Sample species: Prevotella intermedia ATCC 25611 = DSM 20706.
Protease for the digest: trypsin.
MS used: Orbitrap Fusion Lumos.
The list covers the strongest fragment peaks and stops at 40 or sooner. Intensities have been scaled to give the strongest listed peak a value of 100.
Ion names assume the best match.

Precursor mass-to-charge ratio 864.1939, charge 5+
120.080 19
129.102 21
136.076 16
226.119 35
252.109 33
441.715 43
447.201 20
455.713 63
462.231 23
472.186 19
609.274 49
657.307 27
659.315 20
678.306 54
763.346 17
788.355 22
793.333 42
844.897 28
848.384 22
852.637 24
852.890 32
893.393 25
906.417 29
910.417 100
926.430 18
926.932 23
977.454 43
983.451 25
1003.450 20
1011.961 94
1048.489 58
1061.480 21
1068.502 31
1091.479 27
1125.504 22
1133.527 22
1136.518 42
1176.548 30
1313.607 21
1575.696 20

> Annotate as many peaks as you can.
120.080: immonium F
136.076: immonium Y
226.119: internal-PQ
252.109: b2
447.201: b8-NH3^2
455.713: b8^2
462.231: y4
472.186: internal-PQMD
609.274: b5
657.307: y12^2
678.306: y6
763.346: b7
788.355: y14^2
793.333: y7
844.897: y15^2
893.393: b8-NH3
906.417: y8
910.417: b8
926.430: y16^2
926.932: y16^2+i
977.454: y9
983.451: y17^2
1003.450: y18-NH3^2
1011.961: y18^2
1048.489: y10
1061.480: y28^3
1068.502: y19^2
1091.479: b19^2
1136.518: y30^3
1176.548: y11
1313.607: y12
1575.696: y14

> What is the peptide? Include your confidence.
NHKNDPGFPQMDGKLDEEELGNYLFDHQAALDSEGTER [99%]

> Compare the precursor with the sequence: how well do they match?
Calculated m/z 864.1943 implies an error of -0.5 ppm.